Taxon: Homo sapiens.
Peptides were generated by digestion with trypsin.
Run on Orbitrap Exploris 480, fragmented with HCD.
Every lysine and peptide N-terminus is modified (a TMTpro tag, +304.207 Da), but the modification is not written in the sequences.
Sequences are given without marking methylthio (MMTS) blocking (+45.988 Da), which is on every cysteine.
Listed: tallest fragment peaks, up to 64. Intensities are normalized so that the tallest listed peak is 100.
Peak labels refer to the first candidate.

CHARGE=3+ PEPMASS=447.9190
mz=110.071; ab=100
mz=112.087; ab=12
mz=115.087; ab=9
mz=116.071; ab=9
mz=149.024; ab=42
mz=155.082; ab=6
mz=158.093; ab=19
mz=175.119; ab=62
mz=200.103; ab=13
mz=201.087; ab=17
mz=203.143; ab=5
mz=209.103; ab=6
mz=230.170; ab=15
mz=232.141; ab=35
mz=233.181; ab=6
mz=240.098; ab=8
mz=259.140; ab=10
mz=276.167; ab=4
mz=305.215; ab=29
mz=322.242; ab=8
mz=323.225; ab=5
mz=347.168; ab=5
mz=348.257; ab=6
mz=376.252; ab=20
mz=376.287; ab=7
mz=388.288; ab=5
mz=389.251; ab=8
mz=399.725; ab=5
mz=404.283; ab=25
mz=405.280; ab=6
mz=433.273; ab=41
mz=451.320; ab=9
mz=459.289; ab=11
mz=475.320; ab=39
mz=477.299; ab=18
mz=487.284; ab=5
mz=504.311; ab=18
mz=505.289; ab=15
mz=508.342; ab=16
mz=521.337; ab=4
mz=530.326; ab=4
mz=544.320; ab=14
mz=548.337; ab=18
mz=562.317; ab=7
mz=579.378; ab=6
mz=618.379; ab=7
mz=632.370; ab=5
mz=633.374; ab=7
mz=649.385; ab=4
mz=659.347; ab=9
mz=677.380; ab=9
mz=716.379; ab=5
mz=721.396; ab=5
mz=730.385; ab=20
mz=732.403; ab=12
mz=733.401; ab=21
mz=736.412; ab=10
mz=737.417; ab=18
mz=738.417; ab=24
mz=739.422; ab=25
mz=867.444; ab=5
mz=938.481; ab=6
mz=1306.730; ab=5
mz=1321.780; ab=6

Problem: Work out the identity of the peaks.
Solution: 110.071 imm(H); 112.087 imm(R-NH3); 158.093 y1-NH3; 175.119 y1; 305.215 intact tag; 376.287 a1; 399.725 b5(2+); 404.283 b1; 475.320 b2; 544.320 y4; 659.347 y5; 730.385 y6; 867.444 y7; 938.481 y8

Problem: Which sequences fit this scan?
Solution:
#1 VAHADQQLR, probability 99%

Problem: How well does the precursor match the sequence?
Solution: Referenced to the computed m/z of 447.9235, the error is -9.9 ppm.

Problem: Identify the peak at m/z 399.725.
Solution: The ion at m/z 399.725 is b5(2+), corresponding to the first 5 residues (VAHAD), charge 2+.

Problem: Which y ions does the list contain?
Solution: y1, y4, y5, y6, y7 and y8.

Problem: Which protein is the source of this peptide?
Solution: Nuclear mitotic apparatus protein 1 (NUMA1, Q14980), residues 1687 to 1695.